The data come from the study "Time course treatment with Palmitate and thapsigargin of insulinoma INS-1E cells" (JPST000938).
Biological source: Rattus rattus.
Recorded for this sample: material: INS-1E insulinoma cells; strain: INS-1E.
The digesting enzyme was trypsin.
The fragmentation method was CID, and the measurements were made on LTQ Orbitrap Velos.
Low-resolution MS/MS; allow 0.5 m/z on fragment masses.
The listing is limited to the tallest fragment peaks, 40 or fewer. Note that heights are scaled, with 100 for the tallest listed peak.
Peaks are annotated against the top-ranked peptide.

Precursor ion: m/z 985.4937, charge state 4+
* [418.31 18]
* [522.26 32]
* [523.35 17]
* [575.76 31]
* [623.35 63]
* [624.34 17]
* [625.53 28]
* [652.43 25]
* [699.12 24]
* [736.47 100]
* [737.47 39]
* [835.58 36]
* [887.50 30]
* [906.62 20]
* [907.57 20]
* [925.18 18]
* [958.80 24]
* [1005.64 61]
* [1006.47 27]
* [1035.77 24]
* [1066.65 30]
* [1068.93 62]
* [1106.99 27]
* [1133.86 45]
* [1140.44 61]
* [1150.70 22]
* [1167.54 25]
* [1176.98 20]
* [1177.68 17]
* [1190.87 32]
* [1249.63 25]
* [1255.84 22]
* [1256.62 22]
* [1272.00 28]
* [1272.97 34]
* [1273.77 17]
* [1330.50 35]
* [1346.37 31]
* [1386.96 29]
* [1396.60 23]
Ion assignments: 522.26 is y_4; 623.35 is y_5; 736.47 is y_6; 835.58 is y_7; 906.62 is y_8; 1066.65 is y_9; 1167.54 is y_10; 1035.77 is y_17++; 1133.86 is y_19++; 1190.87 is y_20++; 418.31 is b_1; 652.43 is b_3; 1150.70 is b_8; 1249.63 is b_9; 625.53 is b_9++; 1396.60 is b_10; 1272.97 is b_19++; 1330.50 is b_20++; 1386.96 is b_21++; 737.47 is y_6 isotope
Likeliest peptide: (itraq8)-ISFPSANEVFYNPVQEFNRDLTC(cam)AVITEFAR - 99%
PTMs: an iTRAQ 8-plex tag on the N-terminus and carbamidomethylation on C23
Calculated monoisotopic mass: 3937.9616 Da
Precursor mass error: -4.0 ppm
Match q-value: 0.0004
Source protein: tRNA (guanine(26)-N(2))-dimethyltransferase (Trmt1, A0A140UHW6)
Observed mass: 3937.946 Da
Residues whose order the peaks leave open: S2-F3, P4-E8, P13-V14, Q15-R19, E28-R31